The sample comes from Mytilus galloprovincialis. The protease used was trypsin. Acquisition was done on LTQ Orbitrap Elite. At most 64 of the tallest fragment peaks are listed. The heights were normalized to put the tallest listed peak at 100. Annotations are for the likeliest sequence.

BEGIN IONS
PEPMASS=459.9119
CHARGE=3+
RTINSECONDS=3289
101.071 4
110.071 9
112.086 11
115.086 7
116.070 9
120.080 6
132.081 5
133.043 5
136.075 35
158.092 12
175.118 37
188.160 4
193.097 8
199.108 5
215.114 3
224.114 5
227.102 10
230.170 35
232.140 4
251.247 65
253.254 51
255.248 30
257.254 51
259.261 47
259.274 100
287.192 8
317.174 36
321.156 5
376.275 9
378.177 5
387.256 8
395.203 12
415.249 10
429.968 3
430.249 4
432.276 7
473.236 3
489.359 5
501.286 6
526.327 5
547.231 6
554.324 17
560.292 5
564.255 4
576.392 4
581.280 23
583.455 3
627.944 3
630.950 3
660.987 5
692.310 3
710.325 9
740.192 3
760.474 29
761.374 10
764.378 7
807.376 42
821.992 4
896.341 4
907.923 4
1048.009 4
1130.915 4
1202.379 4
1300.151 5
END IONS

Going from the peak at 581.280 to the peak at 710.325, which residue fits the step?
Delta = 129.045; match: glutamate (E) (residue mass 129.043).

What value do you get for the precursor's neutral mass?
First m/z − 1.00728, then × 3: 1376.714 Da.

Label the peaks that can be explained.
175.118 [y1], 395.203 [y3], 581.280 [y4], 710.325 [y5], 807.376 [y6], 287.192 [b1], 415.249 [b2], 158.092 [y1-NH3], 321.156 [y2-NH3], 378.177 [y3-NH3], 564.255 [y4-NH3], 692.310 [y5-H2O], 473.236 [y7-H2O^2+], 554.324 [b3-NH3], 387.256 [a2], 101.071 [immonium Q], 112.086 [immonium R-NH3], 136.075 [immonium Y], 230.170 [cleaved tag]

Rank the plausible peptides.
  [TMT6plex]-GQRPEWGYR 0.99

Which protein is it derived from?
Myosin I (MGAL_10B026150, A0A8B6BZN5), residues 1528 to 1536.

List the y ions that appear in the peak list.
y1, y3, y4, y5 and y6.